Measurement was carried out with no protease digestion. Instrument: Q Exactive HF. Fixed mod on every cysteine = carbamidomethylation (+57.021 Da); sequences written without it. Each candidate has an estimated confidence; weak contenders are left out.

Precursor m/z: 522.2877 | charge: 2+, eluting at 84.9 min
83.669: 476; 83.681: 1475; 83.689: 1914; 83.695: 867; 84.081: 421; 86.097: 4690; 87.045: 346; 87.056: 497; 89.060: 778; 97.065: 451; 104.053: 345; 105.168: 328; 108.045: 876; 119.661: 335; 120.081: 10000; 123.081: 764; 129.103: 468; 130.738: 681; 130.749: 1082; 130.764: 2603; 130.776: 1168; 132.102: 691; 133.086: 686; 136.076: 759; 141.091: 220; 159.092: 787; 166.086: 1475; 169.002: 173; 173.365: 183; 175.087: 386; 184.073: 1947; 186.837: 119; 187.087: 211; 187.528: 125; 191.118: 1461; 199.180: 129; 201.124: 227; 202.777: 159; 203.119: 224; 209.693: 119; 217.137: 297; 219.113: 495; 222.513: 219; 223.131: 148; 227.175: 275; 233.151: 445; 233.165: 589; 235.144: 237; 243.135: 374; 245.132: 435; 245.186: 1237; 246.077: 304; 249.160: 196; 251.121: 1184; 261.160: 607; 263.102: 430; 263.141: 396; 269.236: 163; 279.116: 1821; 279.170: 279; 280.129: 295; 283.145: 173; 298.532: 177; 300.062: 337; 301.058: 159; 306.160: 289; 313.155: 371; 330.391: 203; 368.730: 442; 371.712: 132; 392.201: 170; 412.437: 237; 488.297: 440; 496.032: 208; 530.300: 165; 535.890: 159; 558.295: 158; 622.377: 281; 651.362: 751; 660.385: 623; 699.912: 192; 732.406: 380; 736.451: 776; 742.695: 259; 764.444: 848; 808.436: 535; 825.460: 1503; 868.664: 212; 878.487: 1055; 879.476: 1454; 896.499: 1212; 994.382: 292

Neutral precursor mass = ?
That works out to 1042.561 Da: (m/z − 1.00728) × 2.

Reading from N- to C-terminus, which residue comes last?
Residue: phenylalanine (F).

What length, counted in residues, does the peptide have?
A total of 8 residues.

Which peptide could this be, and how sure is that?
- FALRYLNF, 99%

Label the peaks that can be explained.
y1 at 166.086 | y2 at 280.129 | y6 at 825.460 | y7 at 896.499 | b2 at 219.113 | b4 at 488.297 | b5 at 651.362 | b6 at 764.444 | b7 at 878.487 | y2-NH3 at 263.102 | y6-NH3 at 808.436 | y7-NH3 at 879.476 | a2 at 191.118 | a6 at 736.451 | immonium L/I at 86.097 | immonium N at 87.056 | immonium F at 120.081 | immonium Y at 136.076

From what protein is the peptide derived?
Proliferating cell nuclear antigen (PCNA, P12004), residues 207 to 214.

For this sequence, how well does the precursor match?
Calc. m/z 522.2873, error +0.8 ppm.

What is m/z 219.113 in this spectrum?
m/z 219.113 is identified as b2, representing the first 2 residues (FA), charge 1+.

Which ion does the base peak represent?
The peak at m/z 120.081 is immonium F: the immonium ion of phenylalanine.